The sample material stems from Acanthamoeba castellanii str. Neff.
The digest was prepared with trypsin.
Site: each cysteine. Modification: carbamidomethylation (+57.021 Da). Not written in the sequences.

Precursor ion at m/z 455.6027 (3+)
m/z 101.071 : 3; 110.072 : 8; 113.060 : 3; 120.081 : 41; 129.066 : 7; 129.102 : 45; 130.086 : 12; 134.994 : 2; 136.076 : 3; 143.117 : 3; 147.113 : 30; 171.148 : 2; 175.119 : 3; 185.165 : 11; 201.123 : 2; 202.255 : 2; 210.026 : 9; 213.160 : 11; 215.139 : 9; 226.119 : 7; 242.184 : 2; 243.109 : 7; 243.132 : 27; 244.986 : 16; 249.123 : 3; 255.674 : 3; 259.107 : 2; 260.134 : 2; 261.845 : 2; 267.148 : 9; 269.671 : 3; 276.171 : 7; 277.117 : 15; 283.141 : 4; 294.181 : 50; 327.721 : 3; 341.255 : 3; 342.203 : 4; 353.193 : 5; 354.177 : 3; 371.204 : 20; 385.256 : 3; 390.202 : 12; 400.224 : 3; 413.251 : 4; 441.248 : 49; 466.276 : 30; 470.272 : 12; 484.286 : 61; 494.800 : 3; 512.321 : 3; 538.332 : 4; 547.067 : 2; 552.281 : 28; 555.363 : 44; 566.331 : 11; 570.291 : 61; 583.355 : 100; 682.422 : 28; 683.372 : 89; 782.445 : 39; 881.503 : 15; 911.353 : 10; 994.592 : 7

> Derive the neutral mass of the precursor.
Taking the proton mass 1.00728 off the m/z and then multiplying by 3 gives 1363.786 Da.

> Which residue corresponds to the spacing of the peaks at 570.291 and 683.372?
The residue mass of leucine or isoleucine (L/I) is 113.084, which matches the gap of 113.081.

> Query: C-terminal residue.
K = lysine.

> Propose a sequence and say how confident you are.
* AGNKLVVLEFFK, probability 99%

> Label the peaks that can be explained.
a2+ 101.071 | imm F 120.081 | b2+ 129.066 | y1-H2O+ 129.102 | y1-NH3+ 130.086 | y1+ 147.113 | internal LV-CO 185.165 | internal LV 213.160 | internal LE-CO 215.139 | internal KL 242.184 | b3+ 243.109 | internal LE 243.132 | internal EF-CO 249.123 | internal EF-H2O 259.107 | y2-H2O+ 276.171 | internal EF 277.117 | y2+ 294.181 | internal KLV 341.255 | internal VLE 342.203 | b4-H2O+ 353.193 | b4-NH3+ 354.177 | b4+ 371.204 | internal LEF 390.202 | internal GNKL 413.251 | y3+ 441.248 | b5-H2O+ 466.276 | b5+ 484.286 | y4-H2O+ 552.281 | a6+ 555.363 | b6-NH3+ 566.331 | y4+ 570.291 | b6+ 583.355 | b7+ 682.422 | y5+ 683.372 | y6+ 782.445 | y7+ 881.503 | y8+ 994.592